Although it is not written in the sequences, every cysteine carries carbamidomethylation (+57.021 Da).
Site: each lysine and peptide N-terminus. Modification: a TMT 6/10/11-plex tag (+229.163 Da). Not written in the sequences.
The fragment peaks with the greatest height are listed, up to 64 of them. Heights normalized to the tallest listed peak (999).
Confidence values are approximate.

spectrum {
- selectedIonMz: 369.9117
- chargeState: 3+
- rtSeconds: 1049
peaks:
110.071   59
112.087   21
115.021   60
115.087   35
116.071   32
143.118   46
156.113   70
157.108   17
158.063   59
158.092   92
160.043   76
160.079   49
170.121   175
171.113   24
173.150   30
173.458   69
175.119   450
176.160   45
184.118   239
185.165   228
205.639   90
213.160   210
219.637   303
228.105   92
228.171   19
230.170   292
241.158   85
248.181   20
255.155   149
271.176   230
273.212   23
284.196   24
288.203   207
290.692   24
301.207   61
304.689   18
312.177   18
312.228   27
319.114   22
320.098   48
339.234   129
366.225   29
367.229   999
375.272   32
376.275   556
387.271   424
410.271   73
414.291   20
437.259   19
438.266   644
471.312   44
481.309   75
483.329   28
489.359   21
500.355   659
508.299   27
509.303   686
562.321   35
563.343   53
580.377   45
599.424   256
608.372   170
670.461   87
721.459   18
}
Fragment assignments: 175.119 y1 +R | 288.203 y2 +L | 387.271 y3 +V | 500.355 y4 +L | 599.424 y5 +V | 670.461 y6 +A | 367.229 b1 +H | 184.118 b1²⁺ | 438.266 b2 +A | 219.637 b2²⁺ | 509.303 b3 +A | 255.155 b3²⁺ | 608.372 b4 +V | 304.689 b4²⁺ | 721.459 b5 +L | 157.108 y1-H2O | 158.092 y1-NH3 | 271.176 y2-NH3 | 483.329 y4-NH3 | 339.234 a1 | 410.271 a2 | 481.309 a3 | 580.377 a4 | 143.118 AV-CO internal | 171.113 AV internal | 185.165 VL-CO internal | 213.160 VL internal | 284.196 AVL internal | 312.228 VLV internal | 110.071 immonium H | 112.087 immonium R-NH3 | 230.170 whole tag
Best candidate: HAAVLVLR (prob. 99%)
Theoretical neutral mass: 1106.7127 Da
Error: +0.5 ppm
Intensity explained: 77%
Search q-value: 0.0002
From protein: Serine/threonine-protein kinase mTOR (MTOR, P42345)
Species: Homo sapiens
Measured neutral mass: 1106.713 Da

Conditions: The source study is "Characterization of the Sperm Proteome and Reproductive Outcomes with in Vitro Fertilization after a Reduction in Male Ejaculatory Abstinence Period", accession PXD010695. This one is from Homo sapiens. Sample conditions: material: sperm from semen; clinical group: normal. Cleavage enzyme: trypsin. Instrument and fragmentation method: Orbitrap Fusion, HCD.